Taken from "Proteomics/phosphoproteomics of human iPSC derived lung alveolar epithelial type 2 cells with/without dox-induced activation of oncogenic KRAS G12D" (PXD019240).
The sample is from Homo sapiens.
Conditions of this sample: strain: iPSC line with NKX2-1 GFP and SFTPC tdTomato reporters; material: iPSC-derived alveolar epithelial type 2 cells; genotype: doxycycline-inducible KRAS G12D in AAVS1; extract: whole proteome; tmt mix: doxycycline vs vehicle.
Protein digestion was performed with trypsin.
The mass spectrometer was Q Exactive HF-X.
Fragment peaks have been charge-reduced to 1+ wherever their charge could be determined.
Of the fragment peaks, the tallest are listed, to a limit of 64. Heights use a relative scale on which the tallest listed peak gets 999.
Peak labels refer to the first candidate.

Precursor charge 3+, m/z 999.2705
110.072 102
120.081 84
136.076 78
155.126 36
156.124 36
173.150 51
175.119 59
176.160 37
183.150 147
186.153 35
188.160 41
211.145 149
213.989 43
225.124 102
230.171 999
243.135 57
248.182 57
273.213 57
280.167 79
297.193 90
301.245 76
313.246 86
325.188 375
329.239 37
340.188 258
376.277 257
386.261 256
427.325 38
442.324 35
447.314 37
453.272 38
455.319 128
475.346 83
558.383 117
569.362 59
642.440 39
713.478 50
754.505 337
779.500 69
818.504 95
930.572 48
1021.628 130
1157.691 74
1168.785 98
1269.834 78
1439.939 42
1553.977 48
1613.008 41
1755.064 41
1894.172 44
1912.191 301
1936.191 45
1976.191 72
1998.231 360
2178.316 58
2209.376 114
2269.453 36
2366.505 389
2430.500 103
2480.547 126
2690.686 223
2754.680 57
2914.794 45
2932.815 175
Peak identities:
376.277,y1 +K[TMT6plex]
475.346,y2 +V
818.504,y5 +PVM[Oxidation]
243.135,b2 +[Acetyl]-SL
340.188,b3 +P
453.272,b4 +L
1021.628,b7 +NPK[TMT6plex]
2178.316,b16
558.383,y3-CH4SO
754.505,y5-CH4SO
1168.785,y7-CH4SO
1269.834,y8-CH4SO
1439.939,y10-CH4SO
1553.977,y11-CH4SO
930.572,y13-H2O 2+
225.124,b2-H2O
120.081,Imm-F
230.171,tag ion
Peptide: [Acetyl]-SLPLNPK[TMT6plex]PFLNGLTGK[TMT6plex]PVM[Oxidation]VK[TMT6plex]
Est. probability: 0.90
PTMs: acetylation on the N-terminus, a TMT 6/10/11-plex tag on K7, a TMT 6/10/11-plex tag on K16, oxidation on M19 and a TMT 6/10/11-plex tag on K21
Formula: C131[13C]12H238N29[15N]3O34S
Monoisotopic mass: 2994.7913 Da
Share of listed intensity explained: 39%
Bonds covered: 7 of 20
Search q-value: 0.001
Source protein: Small nuclear ribonucleoprotein F (SNRPF, P62306)
Location: 2-22
Protein's organism: Homo sapiens
Residues the ladder does not order: S1-L2, N5-K7, P8-K16, P17-M19